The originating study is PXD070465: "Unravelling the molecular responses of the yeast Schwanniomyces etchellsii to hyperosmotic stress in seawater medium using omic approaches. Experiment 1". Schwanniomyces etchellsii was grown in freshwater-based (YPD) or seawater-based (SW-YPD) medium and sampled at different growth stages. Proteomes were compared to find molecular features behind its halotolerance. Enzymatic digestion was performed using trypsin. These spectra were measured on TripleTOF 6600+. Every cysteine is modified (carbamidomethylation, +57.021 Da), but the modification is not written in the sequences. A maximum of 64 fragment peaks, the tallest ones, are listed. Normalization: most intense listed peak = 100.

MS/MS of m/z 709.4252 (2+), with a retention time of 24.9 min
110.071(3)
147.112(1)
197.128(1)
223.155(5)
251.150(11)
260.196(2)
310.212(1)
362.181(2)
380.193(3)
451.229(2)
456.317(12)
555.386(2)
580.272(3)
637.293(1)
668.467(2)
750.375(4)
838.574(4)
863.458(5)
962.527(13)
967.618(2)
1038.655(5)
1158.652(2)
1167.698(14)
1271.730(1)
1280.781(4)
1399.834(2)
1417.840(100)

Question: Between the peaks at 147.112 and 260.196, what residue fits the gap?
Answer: The residue mass of leucine or isoleucine (L/I) is 113.084, which matches the gap of 113.084.

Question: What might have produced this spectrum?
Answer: HLEAEGIIVPVLK
Match confidence: 0.99

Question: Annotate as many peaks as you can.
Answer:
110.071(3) [immonium H]
147.112(1) [y(1)]
197.128(1) [int(VP)]
223.155(5) [a(2)]
251.150(11) [b(2)]
260.196(2) [y(2)]
310.212(1) [int(IVP)]
362.181(2) [b(3)-H2O]
380.193(3) [b(3)]
451.229(2) [b(4)]
456.317(12) [y(4)]
555.386(2) [y(5)]
580.272(3) [b(5)]
637.293(1) [b(6)]
668.467(2) [y(6)]
750.375(4) [b(7)]
838.574(4) [y(8)]
863.458(5) [b(8)]
962.527(13) [b(9)]
967.618(2) [y(9)]
1038.655(5) [y(10)]
1158.652(2) [b(11)]
1167.698(14) [y(11)]
1271.730(1) [b(12)]
1280.781(4) [y(12)]
1399.834(2) [?]
1417.840(100) [parent]